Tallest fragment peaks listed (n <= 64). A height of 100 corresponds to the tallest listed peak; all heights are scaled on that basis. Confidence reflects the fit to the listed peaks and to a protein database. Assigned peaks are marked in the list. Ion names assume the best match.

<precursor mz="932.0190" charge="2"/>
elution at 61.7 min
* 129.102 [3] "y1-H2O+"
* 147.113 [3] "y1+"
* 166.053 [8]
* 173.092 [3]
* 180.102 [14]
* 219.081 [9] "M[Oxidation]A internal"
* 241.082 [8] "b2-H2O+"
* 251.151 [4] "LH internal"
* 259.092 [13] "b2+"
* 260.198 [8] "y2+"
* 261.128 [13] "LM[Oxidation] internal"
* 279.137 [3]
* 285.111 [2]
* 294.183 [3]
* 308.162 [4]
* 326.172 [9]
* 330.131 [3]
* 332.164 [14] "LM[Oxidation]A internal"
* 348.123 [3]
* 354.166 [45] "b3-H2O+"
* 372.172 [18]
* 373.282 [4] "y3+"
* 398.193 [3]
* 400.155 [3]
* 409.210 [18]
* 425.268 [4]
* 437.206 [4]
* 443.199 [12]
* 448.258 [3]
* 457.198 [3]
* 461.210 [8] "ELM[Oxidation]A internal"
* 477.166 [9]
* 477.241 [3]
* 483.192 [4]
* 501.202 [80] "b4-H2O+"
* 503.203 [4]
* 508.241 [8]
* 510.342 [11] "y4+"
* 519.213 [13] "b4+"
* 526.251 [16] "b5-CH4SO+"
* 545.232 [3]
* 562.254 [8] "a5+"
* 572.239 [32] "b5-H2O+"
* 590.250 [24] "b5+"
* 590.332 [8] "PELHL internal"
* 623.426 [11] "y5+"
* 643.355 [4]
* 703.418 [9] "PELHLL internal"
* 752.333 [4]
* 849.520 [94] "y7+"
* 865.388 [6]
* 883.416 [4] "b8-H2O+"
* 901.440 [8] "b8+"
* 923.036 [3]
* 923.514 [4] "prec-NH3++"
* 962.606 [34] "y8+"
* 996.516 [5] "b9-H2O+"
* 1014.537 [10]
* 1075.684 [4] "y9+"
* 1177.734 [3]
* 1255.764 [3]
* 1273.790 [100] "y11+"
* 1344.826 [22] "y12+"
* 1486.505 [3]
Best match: EELM[Oxidation]APTLLPELHLLK
Confidence: 99%
Molecular formula: C85H143N19O25S; Calculated monoisotopic mass: 1862.0223 Da; Cleavages seen: 11 of 15; Observed mass: 1862.023 Da; Order taken from the database: L3-M4, P6-T7, P10-E11

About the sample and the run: The origin of the sample is Homo sapiens. Protein cleavage by trypsin. Spectra were acquired by HCD fragmentation.